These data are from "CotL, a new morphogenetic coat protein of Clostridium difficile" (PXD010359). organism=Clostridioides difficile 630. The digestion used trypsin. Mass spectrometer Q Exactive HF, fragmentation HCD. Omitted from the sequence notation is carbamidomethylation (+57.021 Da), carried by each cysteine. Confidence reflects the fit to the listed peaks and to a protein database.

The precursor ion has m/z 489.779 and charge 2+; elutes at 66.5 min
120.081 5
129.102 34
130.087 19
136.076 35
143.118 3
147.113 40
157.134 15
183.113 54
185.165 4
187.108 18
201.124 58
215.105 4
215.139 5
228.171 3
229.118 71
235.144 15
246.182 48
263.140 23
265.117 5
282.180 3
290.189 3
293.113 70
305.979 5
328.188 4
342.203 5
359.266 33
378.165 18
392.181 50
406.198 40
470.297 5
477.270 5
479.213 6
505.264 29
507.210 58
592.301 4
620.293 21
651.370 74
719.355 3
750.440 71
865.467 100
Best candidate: LDVYEIVK (99%)
Share of listed intensity explained: 89%
Cleavages seen: 6 of 7
Taxon: Clostridioides difficile
Measured neutral mass: 977.543 Da
Matched peaks: 147.11 (y1), 246.18 (y2), 359.27 (y3), 651.37 (y5), 750.44 (y6), 865.47 (y7), 229.12 (b2), 328.19 (b3), 620.29 (b5), 129.10 (y1-H2O), 130.09 (y1-NH3), 228.17 (y2-H2O), 470.30 (y4-H2O), 201.12 (a2), 592.30 (a5), 187.11 (internal DV-CO), 215.11 (internal DV), 235.14 (internal VY-CO), 263.14 (internal VY), 265.12 (internal YE-CO), 293.11 (internal YE), 342.20 (internal EIV), 378.17 (internal DVY), 392.18 (internal VYE), 406.20 (internal YEI), 505.26 (internal VYEI), 507.21 (internal DVYE), 136.08 (Y immonium)